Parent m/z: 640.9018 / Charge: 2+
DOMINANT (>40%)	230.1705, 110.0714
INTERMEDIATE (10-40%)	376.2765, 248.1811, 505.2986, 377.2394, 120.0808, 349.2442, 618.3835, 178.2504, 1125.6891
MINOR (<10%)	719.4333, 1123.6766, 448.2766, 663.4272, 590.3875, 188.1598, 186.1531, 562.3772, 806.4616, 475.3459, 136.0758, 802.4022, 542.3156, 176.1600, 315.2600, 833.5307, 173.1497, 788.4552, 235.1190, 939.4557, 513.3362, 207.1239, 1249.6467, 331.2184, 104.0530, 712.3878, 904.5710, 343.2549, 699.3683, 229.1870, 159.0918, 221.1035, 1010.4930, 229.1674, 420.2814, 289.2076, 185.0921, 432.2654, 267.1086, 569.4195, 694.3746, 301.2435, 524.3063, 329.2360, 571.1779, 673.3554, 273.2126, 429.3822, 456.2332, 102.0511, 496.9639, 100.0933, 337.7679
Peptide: [TMT6plex]-FAGLTSVK[TMT6plex]
Probability: 0.99
PTMs: a TMT 6/10/11-plex tag on the N-terminus and a TMT 6/10/11-plex tag on K8
Calculated mass: 1279.7906 Da
Source protein: Protocadherin Fat 1 (FAT1, Q14517)
Residues: 1959-1966
Order not shown by the fragments: none
Explained peaks:
y1	376.2765
y2	475.3459
y3	562.3772
y4	663.4272
y6	833.5307
y7	904.5710
b1	377.2394
b2	448.2766
b3	505.2986
b4	618.3835
b5	719.4333
b6	806.4616
b6-H2O	788.4552
a1	349.2442
a2	420.2814
a4	590.3875
F immonium	120.0808
cleaved tag	230.1705

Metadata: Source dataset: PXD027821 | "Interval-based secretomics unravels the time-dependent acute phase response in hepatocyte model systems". Derived from Homo sapiens. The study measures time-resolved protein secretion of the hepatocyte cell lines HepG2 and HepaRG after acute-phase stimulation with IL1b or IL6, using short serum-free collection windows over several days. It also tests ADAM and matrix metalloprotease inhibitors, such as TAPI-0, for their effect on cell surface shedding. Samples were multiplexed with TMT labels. Experimental condition: material: secretome (cell culture supernatant). Digestion of the proteins employed trypsin. Measurements were performed with Q Exactive as the instrument.